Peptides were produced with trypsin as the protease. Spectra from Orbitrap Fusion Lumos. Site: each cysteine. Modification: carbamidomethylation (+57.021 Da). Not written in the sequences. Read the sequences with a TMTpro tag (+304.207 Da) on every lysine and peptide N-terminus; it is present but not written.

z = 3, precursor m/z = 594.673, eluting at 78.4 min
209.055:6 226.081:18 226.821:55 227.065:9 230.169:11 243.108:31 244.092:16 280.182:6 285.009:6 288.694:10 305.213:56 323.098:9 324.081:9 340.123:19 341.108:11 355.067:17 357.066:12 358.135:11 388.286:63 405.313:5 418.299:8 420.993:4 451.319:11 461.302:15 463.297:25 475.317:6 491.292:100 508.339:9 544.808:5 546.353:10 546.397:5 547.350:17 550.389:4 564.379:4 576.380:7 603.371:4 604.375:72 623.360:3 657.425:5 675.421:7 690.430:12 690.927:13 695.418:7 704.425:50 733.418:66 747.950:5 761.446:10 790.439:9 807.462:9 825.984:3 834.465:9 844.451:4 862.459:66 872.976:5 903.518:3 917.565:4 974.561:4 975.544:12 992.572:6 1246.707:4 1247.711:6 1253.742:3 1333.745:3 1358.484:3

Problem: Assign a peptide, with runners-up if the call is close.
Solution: WLEELKNQN
Confidence: 0.99
Also possible: none close

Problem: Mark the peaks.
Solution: y4 at 807.46, b1 at 491.29, b2 at 604.38, b3 at 733.42, b4 at 862.46, b5 at 975.54, b6^2 at 704.43, b7^2 at 761.45, y2-18 at 243.11, y2-17 at 244.09, y3-17 at 358.14, y4-17 at 790.44, y5-17 at 903.52, b4-18 at 844.45, b6-18^2 at 695.42, a1 at 463.30, a2 at 576.38, a4 at 834.47, internal-KN at 547.35, tag ion at 305.21

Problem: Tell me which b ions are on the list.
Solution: b1, b2, b3, b4, b5, b6 and b7.

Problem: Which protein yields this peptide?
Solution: Dephospho-CoA kinase (coaE, Q6MIK8), residues 193 to 201.